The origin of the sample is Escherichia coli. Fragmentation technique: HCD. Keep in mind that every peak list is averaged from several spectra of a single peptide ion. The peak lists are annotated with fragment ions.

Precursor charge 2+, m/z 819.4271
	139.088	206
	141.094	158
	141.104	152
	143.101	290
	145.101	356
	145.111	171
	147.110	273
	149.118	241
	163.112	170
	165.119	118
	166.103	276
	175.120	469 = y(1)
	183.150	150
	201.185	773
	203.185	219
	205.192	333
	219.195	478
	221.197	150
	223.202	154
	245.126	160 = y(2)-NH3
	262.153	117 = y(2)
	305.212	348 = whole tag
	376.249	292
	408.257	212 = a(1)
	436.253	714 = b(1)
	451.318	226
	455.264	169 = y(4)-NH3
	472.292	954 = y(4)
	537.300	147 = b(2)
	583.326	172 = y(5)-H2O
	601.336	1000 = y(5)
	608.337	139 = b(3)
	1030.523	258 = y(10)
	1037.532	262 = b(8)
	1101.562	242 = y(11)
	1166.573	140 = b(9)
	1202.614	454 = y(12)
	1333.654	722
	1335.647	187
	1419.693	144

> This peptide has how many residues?
It contains 13 residues.

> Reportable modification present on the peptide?
Yes. To report: an iTRAQ 8-plex tag on the N-terminus.

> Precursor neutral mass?
With 1.00728 as the proton mass, (m/z − 1.00728) × 2 = 1636.840 Da.

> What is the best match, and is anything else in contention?
1) (itraq8)-MTAGGTVDEPISR (almost certain, 99%)

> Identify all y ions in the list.
y1, y2, y4, y5, y10, y11 and y12.

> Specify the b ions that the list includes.
b1, b2, b3, b8 and b9.